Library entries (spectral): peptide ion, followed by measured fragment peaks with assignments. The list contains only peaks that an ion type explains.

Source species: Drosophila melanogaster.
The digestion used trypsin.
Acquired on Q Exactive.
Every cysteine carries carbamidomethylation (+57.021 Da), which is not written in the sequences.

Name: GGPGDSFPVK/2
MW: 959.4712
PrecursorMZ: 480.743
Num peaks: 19
115.050 50 b2+
120.081 105 immonium F
127.087 152 GP-CO internal
129.102 300 y1-H2O+
130.087 367 y1-NH3+
147.113 755 y1+
155.081 242 GP internal
169.134 133 PV-CO internal
197.128 130 PV internal
212.104 71 b3+
246.181 78 y2+
270.107 268 PGD internal
343.234 842 y3+
423.721 999 y8++
490.301 43 y4+
504.209 289 PGDSF internal
577.333 332 y5+
692.361 174 y6+
749.383 894 y7+
Probability correct: 0.99

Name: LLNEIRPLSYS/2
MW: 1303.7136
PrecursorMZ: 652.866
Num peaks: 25
106.050 62 y1+
136.076 583 immonium Y
173.128 76 LS-CO internal
199.181 670 a2+
201.123 64 LS internal
211.144 56 PL internal
227.176 233 b2+
228.135 51 LN internal
244.094 110 NE internal
251.103 83 y2-H2O+
269.113 88 y2+
341.219 58 b3+
357.176 53 LNE internal
470.261 80 b4+
566.277 73 y5+
722.386 328 y6+
739.441 102 b6+
835.470 405 y7+
949.574 48 b8+
964.516 138 y8+
1019.598 60 b9-NH3+
1036.621 250 b9+
1061.520 47 y9-NH3+
1078.553 999 y9+
1191.639 44 y10+
Probability correct: 0.99